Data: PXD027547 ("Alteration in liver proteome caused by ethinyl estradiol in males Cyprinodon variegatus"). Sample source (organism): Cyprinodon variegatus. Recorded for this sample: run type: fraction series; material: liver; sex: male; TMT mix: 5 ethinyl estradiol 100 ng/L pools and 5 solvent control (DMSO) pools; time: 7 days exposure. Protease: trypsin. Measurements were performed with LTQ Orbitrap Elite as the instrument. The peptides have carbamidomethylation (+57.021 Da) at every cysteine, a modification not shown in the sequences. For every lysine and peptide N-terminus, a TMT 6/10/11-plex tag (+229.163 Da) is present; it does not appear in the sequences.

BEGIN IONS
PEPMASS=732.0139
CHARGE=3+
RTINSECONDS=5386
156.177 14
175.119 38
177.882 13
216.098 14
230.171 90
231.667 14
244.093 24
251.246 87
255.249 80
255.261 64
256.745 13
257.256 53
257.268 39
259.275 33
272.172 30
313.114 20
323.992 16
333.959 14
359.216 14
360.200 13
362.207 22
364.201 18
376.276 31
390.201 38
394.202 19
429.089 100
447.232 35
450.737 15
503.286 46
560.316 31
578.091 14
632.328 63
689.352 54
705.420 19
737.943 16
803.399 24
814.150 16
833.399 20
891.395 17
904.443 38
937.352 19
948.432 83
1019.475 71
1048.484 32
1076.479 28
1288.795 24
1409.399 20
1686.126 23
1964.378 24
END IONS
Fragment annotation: y1 (175.119), y4 (360.200), y5 (447.232), y6 (560.316), y8 (803.399), y9 (904.443), y10 (1019.475), b1 (390.201), b2 (503.286), b3 (632.328), b4 (689.352), b6 (833.399), b7 (948.432), a1 (362.207), tag ion (230.171)
Suggested sequence: CIEGSGDQVDTNELSGGAR
How sure: very high, 99%
Lower-ranked matches: n/a
Elemental formula: C84[13C]4H145N26[15N]O36S
Calculated mass: 2193.0171 Da
Matched intensity: 41%
Observed mass: 2193.020 Da
Order not shown by the fragments: S5-G6, Q8-V9, N12-E13, G16-A18